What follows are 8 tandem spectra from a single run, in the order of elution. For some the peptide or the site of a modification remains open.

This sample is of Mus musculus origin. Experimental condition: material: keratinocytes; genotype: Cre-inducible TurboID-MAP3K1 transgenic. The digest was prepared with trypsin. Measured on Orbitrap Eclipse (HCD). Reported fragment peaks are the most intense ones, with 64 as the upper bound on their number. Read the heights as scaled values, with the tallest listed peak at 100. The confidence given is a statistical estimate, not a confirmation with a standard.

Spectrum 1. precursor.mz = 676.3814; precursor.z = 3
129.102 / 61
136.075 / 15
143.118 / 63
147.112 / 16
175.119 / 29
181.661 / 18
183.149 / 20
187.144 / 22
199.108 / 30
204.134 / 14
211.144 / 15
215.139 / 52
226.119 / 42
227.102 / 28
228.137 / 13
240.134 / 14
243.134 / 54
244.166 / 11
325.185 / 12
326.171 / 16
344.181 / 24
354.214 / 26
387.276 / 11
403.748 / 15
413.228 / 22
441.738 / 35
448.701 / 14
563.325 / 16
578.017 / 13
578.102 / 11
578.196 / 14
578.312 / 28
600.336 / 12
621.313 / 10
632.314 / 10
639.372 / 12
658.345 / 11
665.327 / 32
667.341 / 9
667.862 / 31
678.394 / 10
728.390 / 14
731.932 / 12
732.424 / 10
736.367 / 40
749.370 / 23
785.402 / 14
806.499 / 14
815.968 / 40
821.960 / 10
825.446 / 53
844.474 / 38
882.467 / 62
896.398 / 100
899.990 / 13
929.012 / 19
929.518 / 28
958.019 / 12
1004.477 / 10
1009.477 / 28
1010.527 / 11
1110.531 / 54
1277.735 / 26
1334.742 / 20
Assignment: LPEPQKPQVK(cam)PPEDIVR
Assignment confidence: 0.20
Could also be: LPEPQKPQVKPPE(cam)DIVR, probability 0.20; LPEPQKPQVKPPED(cam)IVR, probability 0.20; another sequence or form, probability 0.40
These differ only in where the modification sits.
Fragment assignments, assuming the first:
129.102 / 61 "unknown"
136.075 / 15 "unknown"
143.118 / 63 "unknown"
147.112 / 16 "unknown"
175.119 / 29 "y1"
181.661 / 18 "unknown"
183.149 / 20 "a2"
187.144 / 22 "unknown"
199.108 / 30 "unknown"
204.134 / 14 "unknown"
211.144 / 15 "b2"
215.139 / 52 "unknown"
226.119 / 42 "unknown"
227.102 / 28 "unknown"
228.137 / 13 "unknown"
240.134 / 14 "unknown"
243.134 / 54 "unknown"
244.166 / 11 "unknown"
325.185 / 12 "unknown"
326.171 / 16 "unknown"
344.181 / 24 "unknown"
354.214 / 26 "unknown"
387.276 / 11 "y3"
403.748 / 15 "unknown"
413.228 / 22 "y7^2"
441.738 / 35 "unknown"
448.701 / 14 "unknown"
563.325 / 16 "y14^3"
578.017 / 13 "unknown"
578.102 / 11 "unknown"
578.196 / 14 "unknown"
578.312 / 28 "unknown"
600.336 / 12 "unknown"
621.313 / 10 "unknown"
632.314 / 10 "unknown"
639.372 / 12 "unknown"
658.345 / 11 "unknown"
665.327 / 32 "unknown"
667.341 / 9 "unknown"
667.862 / 31 "y11^2"
678.394 / 10 "unknown"
728.390 / 14 "y6"
731.932 / 12 "y12^2"
732.424 / 10 "unknown"
736.367 / 40 "unknown"
749.370 / 23 "unknown"
785.402 / 14 "unknown"
806.499 / 14 "unknown"
815.968 / 40 "unknown"
821.960 / 10 "unknown"
825.446 / 53 "y7"
844.474 / 38 "y14^2"
882.467 / 62 "unknown"
896.398 / 100 "unknown"
899.990 / 13 "y15-18^2"
929.012 / 19 "unknown"
929.518 / 28 "unknown"
958.019 / 12 "unknown"
1004.477 / 10 "unknown"
1009.477 / 28 "unknown"
1010.527 / 11 "unknown"
1110.531 / 54 "unknown"
1277.735 / 26 "unknown"
1334.742 / 20 "y11"

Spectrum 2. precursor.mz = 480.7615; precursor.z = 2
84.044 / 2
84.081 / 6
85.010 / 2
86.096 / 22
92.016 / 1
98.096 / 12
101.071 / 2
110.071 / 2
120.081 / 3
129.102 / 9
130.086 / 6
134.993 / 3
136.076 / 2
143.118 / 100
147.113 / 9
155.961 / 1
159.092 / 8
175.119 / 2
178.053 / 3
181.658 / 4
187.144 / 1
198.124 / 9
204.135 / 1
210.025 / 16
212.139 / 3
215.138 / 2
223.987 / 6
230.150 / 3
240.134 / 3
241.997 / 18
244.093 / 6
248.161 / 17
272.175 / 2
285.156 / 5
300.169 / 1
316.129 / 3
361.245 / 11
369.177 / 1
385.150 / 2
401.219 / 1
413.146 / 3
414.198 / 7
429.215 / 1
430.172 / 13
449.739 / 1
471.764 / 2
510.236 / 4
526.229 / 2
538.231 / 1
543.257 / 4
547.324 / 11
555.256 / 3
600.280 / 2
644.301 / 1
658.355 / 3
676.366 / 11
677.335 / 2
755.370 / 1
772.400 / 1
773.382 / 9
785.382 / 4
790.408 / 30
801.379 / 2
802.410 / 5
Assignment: (cam)-INEWLTK
Assignment confidence: 0.85
Could also be: another sequence or form, probability 0.15
Theoretical neutral mass: 959.5076 Da
Matched intensity: 71%
Bond coverage: 6 of 6
Fragment assignments:
84.044 / 2 "imm. E-18"
84.081 / 6 "imm. K-17"
85.010 / 2 "unknown"
86.096 / 22 "imm. L/I"
92.016 / 1 "unknown"
98.096 / 12 "unknown"
101.071 / 2 "unknown"
110.071 / 2 "unknown"
120.081 / 3 "unknown"
129.102 / 9 "y1-18"
130.086 / 6 "y1-17"
134.993 / 3 "unknown"
136.076 / 2 "unknown"
143.118 / 100 "a1"
147.113 / 9 "y1"
155.961 / 1 "unknown"
159.092 / 8 "imm. W"
175.119 / 2 "unknown"
178.053 / 3 "unknown"
181.658 / 4 "unknown"
187.144 / 1 "LT-28 internal"
198.124 / 9 "unknown"
204.135 / 1 "unknown"
210.025 / 16 "unknown"
212.139 / 3 "unknown"
215.138 / 2 "LT internal"
223.987 / 6 "unknown"
230.150 / 3 "y2-18"
240.134 / 3 "unknown"
241.997 / 18 "unknown"
244.093 / 6 "NE internal"
248.161 / 17 "y2"
272.175 / 2 "WL-28 internal"
285.156 / 5 "b2"
300.169 / 1 "WL internal"
316.129 / 3 "EW internal"
361.245 / 11 "y3"
369.177 / 1 "unknown"
385.150 / 2 "unknown"
401.219 / 1 "WLT internal"
413.146 / 3 "unknown"
414.198 / 7 "b3"
429.215 / 1 "EWL internal"
430.172 / 13 "NEW internal"
449.739 / 1 "unknown"
471.764 / 2 "unknown"
510.236 / 4 "unknown"
526.229 / 2 "unknown"
538.231 / 1 "unknown"
543.257 / 4 "NEWL internal"
547.324 / 11 "y4"
555.256 / 3 "unknown"
600.280 / 2 "b4"
644.301 / 1 "unknown"
658.355 / 3 "y5-18"
676.366 / 11 "y5"
677.335 / 2 "unknown"
755.370 / 1 "unknown"
772.400 / 1 "y6-18"
773.382 / 9 "y6-17"
785.382 / 4 "unknown"
790.408 / 30 "y6"
801.379 / 2 "unknown"
802.410 / 5 "unknown"

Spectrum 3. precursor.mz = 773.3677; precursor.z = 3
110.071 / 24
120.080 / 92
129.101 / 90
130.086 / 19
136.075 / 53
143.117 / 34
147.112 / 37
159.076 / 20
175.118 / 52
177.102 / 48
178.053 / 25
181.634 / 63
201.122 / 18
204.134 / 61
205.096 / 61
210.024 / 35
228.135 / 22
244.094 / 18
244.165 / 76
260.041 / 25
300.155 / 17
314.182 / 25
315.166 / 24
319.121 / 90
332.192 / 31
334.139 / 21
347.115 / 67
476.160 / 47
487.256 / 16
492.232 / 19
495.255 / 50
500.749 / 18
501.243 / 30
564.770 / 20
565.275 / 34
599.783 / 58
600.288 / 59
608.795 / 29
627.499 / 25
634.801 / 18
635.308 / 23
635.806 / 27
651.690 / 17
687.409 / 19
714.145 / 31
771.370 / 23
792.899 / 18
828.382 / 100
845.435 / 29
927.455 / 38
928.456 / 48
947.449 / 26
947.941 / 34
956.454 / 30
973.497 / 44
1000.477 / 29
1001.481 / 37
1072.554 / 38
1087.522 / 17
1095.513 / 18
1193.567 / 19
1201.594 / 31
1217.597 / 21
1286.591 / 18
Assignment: not identified

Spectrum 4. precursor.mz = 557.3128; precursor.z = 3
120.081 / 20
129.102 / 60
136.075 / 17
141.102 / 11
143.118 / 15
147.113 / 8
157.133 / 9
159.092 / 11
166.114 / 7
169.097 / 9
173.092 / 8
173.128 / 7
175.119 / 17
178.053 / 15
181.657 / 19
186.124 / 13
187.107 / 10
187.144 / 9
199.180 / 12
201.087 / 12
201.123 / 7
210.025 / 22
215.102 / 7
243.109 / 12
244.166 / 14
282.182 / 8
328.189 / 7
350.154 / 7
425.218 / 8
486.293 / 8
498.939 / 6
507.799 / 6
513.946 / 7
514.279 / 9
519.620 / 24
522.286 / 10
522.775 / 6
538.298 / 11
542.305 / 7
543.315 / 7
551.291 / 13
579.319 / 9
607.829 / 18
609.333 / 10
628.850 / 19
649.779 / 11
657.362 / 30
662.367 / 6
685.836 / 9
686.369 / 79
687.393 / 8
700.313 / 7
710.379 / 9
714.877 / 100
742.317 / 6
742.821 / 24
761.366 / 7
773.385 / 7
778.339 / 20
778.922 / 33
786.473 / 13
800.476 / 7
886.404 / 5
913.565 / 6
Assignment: LKDVLLQVEDE(cam)RR
Assignment confidence: 0.20
Could also be: LKDVLLQVE(cam)DERR, probability 0.20; LKDVLLQVED(cam)ERR, probability 0.20; LK(cam)DVLLQVEDERR, probability 0.05; another sequence or form, probability 0.35
These differ only in where the modification sits.
Fragment assignments, assuming the first:
120.081 / 20 "unknown"
129.102 / 60 "unknown"
136.075 / 17 "unknown"
141.102 / 11 "unknown"
143.118 / 15 "unknown"
147.113 / 8 "unknown"
157.133 / 9 "unknown"
159.092 / 11 "unknown"
166.114 / 7 "y2^2"
169.097 / 9 "unknown"
173.092 / 8 "unknown"
173.128 / 7 "unknown"
175.119 / 17 "y1"
178.053 / 15 "unknown"
181.657 / 19 "unknown"
186.124 / 13 "unknown"
187.107 / 10 "unknown"
187.144 / 9 "unknown"
199.180 / 12 "unknown"
201.087 / 12 "unknown"
201.123 / 7 "unknown"
210.025 / 22 "unknown"
215.102 / 7 "unknown"
243.109 / 12 "unknown"
244.166 / 14 "unknown"
282.182 / 8 "unknown"
328.189 / 7 "DVL internal"
350.154 / 7 "unknown"
425.218 / 8 "unknown"
486.293 / 8 "unknown"
498.939 / 6 "unknown"
507.799 / 6 "unknown"
513.946 / 7 "unknown"
514.279 / 9 "unknown"
519.620 / 24 "y12^3"
522.286 / 10 "unknown"
522.775 / 6 "unknown"
538.298 / 11 "unknown"
542.305 / 7 "unknown"
543.315 / 7 "unknown"
551.291 / 13 "y8^2"
579.319 / 9 "unknown"
607.829 / 18 "y9^2"
609.333 / 10 "unknown"
628.850 / 19 "unknown"
649.779 / 11 "unknown"
657.362 / 30 "y10^2"
662.367 / 6 "unknown"
685.836 / 9 "unknown"
686.369 / 79 "unknown"
687.393 / 8 "unknown"
700.313 / 7 "unknown"
710.379 / 9 "unknown"
714.877 / 100 "y11^2"
742.317 / 6 "unknown"
742.821 / 24 "unknown"
761.366 / 7 "unknown"
773.385 / 7 "unknown"
778.339 / 20 "unknown"
778.922 / 33 "y12^2"
786.473 / 13 "unknown"
800.476 / 7 "unknown"
886.404 / 5 "unknown"
913.565 / 6 "unknown"

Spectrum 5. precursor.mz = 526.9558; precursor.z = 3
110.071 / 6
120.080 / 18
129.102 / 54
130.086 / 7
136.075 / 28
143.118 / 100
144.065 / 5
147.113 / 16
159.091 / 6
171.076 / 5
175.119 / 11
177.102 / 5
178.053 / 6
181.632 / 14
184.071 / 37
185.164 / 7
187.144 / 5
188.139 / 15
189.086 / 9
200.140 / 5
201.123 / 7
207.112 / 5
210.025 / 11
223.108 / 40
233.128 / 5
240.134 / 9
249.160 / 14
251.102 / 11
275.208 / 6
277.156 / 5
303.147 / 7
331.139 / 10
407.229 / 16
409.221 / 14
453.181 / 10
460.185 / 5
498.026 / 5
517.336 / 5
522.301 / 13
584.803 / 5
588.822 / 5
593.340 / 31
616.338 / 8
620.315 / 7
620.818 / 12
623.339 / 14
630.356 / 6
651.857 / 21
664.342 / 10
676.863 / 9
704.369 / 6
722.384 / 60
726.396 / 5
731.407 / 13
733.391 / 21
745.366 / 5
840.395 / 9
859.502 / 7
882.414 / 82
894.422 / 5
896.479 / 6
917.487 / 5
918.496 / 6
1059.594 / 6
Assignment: IYAD(cam)SLKPNIPYK
Assignment confidence: 0.70
Could also be: another sequence or form, probability 0.30
Fragment assignments:
110.071 / 6 "unknown"
120.080 / 18 "unknown"
129.102 / 54 "y1-18"
130.086 / 7 "y1-17"
136.075 / 28 "imm. Y"
143.118 / 100 "unknown"
144.065 / 5 "unknown"
147.113 / 16 "y1"
159.091 / 6 "unknown"
171.076 / 5 "unknown"
175.119 / 11 "unknown"
177.102 / 5 "unknown"
178.053 / 6 "unknown"
181.632 / 14 "unknown"
184.071 / 37 "unknown"
185.164 / 7 "unknown"
187.144 / 5 "unknown"
188.139 / 15 "unknown"
189.086 / 9 "unknown"
200.140 / 5 "unknown"
201.123 / 7 "unknown"
207.112 / 5 "unknown"
210.025 / 11 "unknown"
223.108 / 40 "unknown"
233.128 / 5 "unknown"
240.134 / 9 "unknown"
249.160 / 14 "a2"
251.102 / 11 "unknown"
275.208 / 6 "unknown"
277.156 / 5 "b2"
303.147 / 7 "unknown"
331.139 / 10 "unknown"
407.229 / 16 "y3"
409.221 / 14 "unknown"
453.181 / 10 "unknown"
460.185 / 5 "unknown"
498.026 / 5 "unknown"
517.336 / 5 "unknown"
522.301 / 13 "unknown"
584.803 / 5 "unknown"
588.822 / 5 "unknown"
593.340 / 31 "unknown"
616.338 / 8 "y10^2"
620.315 / 7 "unknown"
620.818 / 12 "unknown"
623.339 / 14 "unknown"
630.356 / 6 "unknown"
651.857 / 21 "y11^2"
664.342 / 10 "unknown"
676.863 / 9 "unknown"
704.369 / 6 "unknown"
722.384 / 60 "unknown"
726.396 / 5 "unknown"
731.407 / 13 "y6"
733.391 / 21 "y12^2"
745.366 / 5 "unknown"
840.395 / 9 "unknown"
859.502 / 7 "y7"
882.414 / 82 "unknown"
894.422 / 5 "unknown"
896.479 / 6 "unknown"
917.487 / 5 "unknown"
918.496 / 6 "unknown"
1059.594 / 6 "unknown"

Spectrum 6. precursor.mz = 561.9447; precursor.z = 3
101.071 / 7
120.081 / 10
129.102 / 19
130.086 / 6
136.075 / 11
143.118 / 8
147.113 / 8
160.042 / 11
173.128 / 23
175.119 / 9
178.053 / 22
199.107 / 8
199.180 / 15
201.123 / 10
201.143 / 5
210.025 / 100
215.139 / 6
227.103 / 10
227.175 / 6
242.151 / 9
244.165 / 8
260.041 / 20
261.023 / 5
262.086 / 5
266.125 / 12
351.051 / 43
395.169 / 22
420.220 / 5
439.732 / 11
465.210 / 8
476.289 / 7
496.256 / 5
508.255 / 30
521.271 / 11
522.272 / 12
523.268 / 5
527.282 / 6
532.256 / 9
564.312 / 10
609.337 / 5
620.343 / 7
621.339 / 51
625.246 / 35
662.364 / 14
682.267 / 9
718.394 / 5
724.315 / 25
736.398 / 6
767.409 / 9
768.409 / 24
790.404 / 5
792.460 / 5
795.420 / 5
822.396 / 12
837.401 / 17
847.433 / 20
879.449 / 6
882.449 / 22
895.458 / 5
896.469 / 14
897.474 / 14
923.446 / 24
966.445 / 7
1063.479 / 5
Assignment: (cam)-AHEILPELVC(cam)C(cam)SAK
Assignment confidence: 0.40
Could also be: AH(cam)EILPELVC(cam)C(cam)SAK, probability 0.30; another sequence or form, probability 0.30
These differ only in where the modification sits.
Fragment assignments, assuming the first:
101.071 / 7 "a1"
120.081 / 10 "unknown"
129.102 / 19 "y1-18"
130.086 / 6 "y1-17"
136.075 / 11 "unknown"
143.118 / 8 "unknown"
147.113 / 8 "y1"
160.042 / 11 "unknown"
173.128 / 23 "unknown"
175.119 / 9 "unknown"
178.053 / 22 "unknown"
199.107 / 8 "unknown"
199.180 / 15 "unknown"
201.123 / 10 "y2-17"
201.143 / 5 "unknown"
210.025 / 100 "unknown"
215.139 / 6 "unknown"
227.103 / 10 "unknown"
227.175 / 6 "unknown"
242.151 / 9 "unknown"
244.165 / 8 "unknown"
260.041 / 20 "unknown"
261.023 / 5 "unknown"
262.086 / 5 "unknown"
266.125 / 12 "b2"
351.051 / 43 "unknown"
395.169 / 22 "b3"
420.220 / 5 "unknown"
439.732 / 11 "unknown"
465.210 / 8 "y4"
476.289 / 7 "unknown"
496.256 / 5 "unknown"
508.255 / 30 "b4"
521.271 / 11 "unknown"
522.272 / 12 "unknown"
523.268 / 5 "unknown"
527.282 / 6 "unknown"
532.256 / 9 "y9^2"
564.312 / 10 "unknown"
609.337 / 5 "unknown"
620.343 / 7 "unknown"
621.339 / 51 "b5"
625.246 / 35 "y5"
662.364 / 14 "unknown"
682.267 / 9 "unknown"
718.394 / 5 "b6"
724.315 / 25 "y6"
736.398 / 6 "unknown"
767.409 / 9 "unknown"
768.409 / 24 "unknown"
790.404 / 5 "unknown"
792.460 / 5 "unknown"
795.420 / 5 "unknown"
822.396 / 12 "unknown"
837.401 / 17 "y7"
847.433 / 20 "b7"
879.449 / 6 "unknown"
882.449 / 22 "unknown"
895.458 / 5 "unknown"
896.469 / 14 "unknown"
897.474 / 14 "unknown"
923.446 / 24 "unknown"
966.445 / 7 "y8"
1063.479 / 5 "unknown"

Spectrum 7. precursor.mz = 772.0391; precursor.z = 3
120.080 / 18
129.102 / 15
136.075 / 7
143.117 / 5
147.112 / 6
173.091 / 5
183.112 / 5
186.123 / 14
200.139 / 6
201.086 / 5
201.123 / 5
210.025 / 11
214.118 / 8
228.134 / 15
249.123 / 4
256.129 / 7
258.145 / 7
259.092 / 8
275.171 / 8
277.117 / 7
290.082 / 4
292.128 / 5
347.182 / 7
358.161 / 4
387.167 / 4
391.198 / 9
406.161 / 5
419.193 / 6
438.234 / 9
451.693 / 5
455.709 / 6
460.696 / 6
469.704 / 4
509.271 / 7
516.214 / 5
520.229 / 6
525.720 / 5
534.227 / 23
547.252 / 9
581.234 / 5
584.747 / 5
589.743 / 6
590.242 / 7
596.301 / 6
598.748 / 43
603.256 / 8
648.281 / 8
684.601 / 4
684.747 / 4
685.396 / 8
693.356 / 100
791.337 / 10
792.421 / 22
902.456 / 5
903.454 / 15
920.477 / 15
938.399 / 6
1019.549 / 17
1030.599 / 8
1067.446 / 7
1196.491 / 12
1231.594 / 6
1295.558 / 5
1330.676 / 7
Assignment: (carb)-MDKNASTFEEVVQVPSAYQK
Assignment confidence: 0.60
Could also be: another sequence or form, probability 0.40
Fragment assignments:
120.080 / 18 "imm. F"
129.102 / 15 "y1-18"
136.075 / 7 "imm. Y"
143.117 / 5 "unknown"
147.112 / 6 "y1"
173.091 / 5 "unknown"
183.112 / 5 "unknown"
186.123 / 14 "unknown"
200.139 / 6 "VQ-28 internal"
201.086 / 5 "unknown"
201.123 / 5 "unknown"
210.025 / 11 "unknown"
214.118 / 8 "unknown"
228.134 / 15 "VQ internal"
249.123 / 4 "TF internal"
256.129 / 7 "PSA internal"
258.145 / 7 "y2-17"
259.092 / 8 "EE internal"
275.171 / 8 "y2"
277.117 / 7 "FE internal"
290.082 / 4 "b2"
292.128 / 5 "YQ internal"
347.182 / 7 "y6^2"
358.161 / 4 "EEV internal"
387.167 / 4 "b7-18^2"
391.198 / 9 "unknown"
406.161 / 5 "FEE internal"
419.193 / 6 "PSAY internal"
438.234 / 9 "y3"
451.693 / 5 "unknown"
455.709 / 6 "unknown"
460.696 / 6 "b8-18^2"
469.704 / 4 "b8^2"
509.271 / 7 "y4"
516.214 / 5 "unknown"
520.229 / 6 "unknown"
525.720 / 5 "b9-17^2"
534.227 / 23 "b9^2"
547.252 / 9 "PSAYQ internal"
581.234 / 5 "unknown"
584.747 / 5 "unknown"
589.743 / 6 "b10-18^2"
590.242 / 7 "b10-18^2 M+1"
596.301 / 6 "y5"
598.748 / 43 "b10^2"
603.256 / 8 "b5"
648.281 / 8 "b11^2"
684.601 / 4 "unknown"
684.747 / 4 "unknown"
685.396 / 8 "unknown"
693.356 / 100 "y6"
791.337 / 10 "b7"
792.421 / 22 "y7"
902.456 / 5 "unknown"
903.454 / 15 "y8-17"
920.477 / 15 "y8"
938.399 / 6 "b8"
1019.549 / 17 "y9"
1030.599 / 8 "unknown"
1067.446 / 7 "b9"
1196.491 / 12 "b10"
1231.594 / 6 "unknown"
1295.558 / 5 "b11"
1330.676 / 7 "unknown"

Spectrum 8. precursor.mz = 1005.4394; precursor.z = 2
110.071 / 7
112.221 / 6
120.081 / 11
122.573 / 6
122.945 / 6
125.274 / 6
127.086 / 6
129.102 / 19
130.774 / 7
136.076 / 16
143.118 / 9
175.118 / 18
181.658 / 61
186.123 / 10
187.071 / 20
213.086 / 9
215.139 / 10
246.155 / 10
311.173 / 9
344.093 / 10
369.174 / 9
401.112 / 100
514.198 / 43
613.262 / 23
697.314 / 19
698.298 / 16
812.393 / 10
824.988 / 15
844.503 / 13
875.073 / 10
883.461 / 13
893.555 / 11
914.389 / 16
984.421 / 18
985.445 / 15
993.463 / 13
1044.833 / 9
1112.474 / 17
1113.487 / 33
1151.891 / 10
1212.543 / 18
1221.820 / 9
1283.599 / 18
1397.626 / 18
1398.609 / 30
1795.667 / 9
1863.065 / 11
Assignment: C(pyrocam)AEGLVDAVQATDQYC(cam)AR
Assignment confidence: 0.70
Could also be: another sequence or form, probability 0.30
Fragment assignments:
110.071 / 7 "unknown"
112.221 / 6 "unknown"
120.081 / 11 "unknown"
122.573 / 6 "unknown"
122.945 / 6 "unknown"
125.274 / 6 "unknown"
127.086 / 6 "unknown"
129.102 / 19 "unknown"
130.774 / 7 "unknown"
136.076 / 16 "imm. Y"
143.118 / 9 "unknown"
175.118 / 18 "y1"
181.658 / 61 "unknown"
186.123 / 10 "unknown"
187.071 / 20 "unknown"
213.086 / 9 "unknown"
215.139 / 10 "unknown"
246.155 / 10 "y2"
311.173 / 9 "unknown"
344.093 / 10 "b3"
369.174 / 9 "unknown"
401.112 / 100 "b4"
514.198 / 43 "b5"
613.262 / 23 "b6"
697.314 / 19 "y5"
698.298 / 16 "unknown"
812.393 / 10 "unknown"
824.988 / 15 "unknown"
844.503 / 13 "unknown"
875.073 / 10 "unknown"
883.461 / 13 "unknown"
893.555 / 11 "unknown"
914.389 / 16 "unknown"
984.421 / 18 "y8"
985.445 / 15 "unknown"
993.463 / 13 "unknown"
1044.833 / 9 "unknown"
1112.474 / 17 "y9"
1113.487 / 33 "unknown"
1151.891 / 10 "unknown"
1212.543 / 18 "unknown"
1221.820 / 9 "unknown"
1283.599 / 18 "unknown"
1397.626 / 18 "y12"
1398.609 / 30 "unknown"
1795.667 / 9 "unknown"
1863.065 / 11 "unknown"